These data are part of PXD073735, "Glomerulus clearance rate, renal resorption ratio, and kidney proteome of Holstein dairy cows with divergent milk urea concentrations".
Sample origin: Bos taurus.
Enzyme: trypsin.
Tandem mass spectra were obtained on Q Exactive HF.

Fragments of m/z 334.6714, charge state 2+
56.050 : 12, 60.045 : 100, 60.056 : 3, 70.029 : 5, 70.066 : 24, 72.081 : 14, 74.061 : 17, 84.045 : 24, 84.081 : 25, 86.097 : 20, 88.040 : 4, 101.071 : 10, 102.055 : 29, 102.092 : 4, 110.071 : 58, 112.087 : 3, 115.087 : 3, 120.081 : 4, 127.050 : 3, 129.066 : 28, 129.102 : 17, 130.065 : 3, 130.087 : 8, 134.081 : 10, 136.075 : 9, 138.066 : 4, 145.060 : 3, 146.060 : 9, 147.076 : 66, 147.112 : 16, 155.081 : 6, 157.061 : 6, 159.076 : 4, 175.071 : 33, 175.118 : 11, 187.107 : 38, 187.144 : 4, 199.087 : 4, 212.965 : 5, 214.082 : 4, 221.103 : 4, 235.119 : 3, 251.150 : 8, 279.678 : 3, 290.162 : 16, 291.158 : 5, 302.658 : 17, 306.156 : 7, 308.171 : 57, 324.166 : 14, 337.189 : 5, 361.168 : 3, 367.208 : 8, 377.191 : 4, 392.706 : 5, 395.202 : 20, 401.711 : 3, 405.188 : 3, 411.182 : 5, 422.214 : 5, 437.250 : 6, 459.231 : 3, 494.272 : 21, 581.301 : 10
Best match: SSGLHPA
Assignment confidence: almost certain
Modified residues: none
Chemical formula: C28H45N9O10
Monoisotopic mass: 667.3289 Da
Mass error: -1.0 ppm
Share of listed intensity explained: 57%
Backbone bonds with an ion: 5 of 6
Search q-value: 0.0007
Source protein: LIM and senescent cell antigen-like-containing domain protein 2 (LIMS2, Q2KJ33)
Protein positions: 335-341
Neutral mass: 667.328 Da
Fragment assignments:
ion	m/z
a1+	60.045
immonium P	70.066
immonium L/I	86.097
immonium H	110.071
internal SG-H2O	127.050
internal SG	145.060
a2+	147.076
b2-H2O+	157.061
b2+	175.071
y2+	187.107
b3-H2O+	214.082
internal HP	235.119
internal LH	251.150
y6++	291.158
y3-H2O+	306.156
internal GLH	308.171
y3+	324.166
internal SGLH	395.202
y4+	437.250
y5+	494.272
y6+	581.301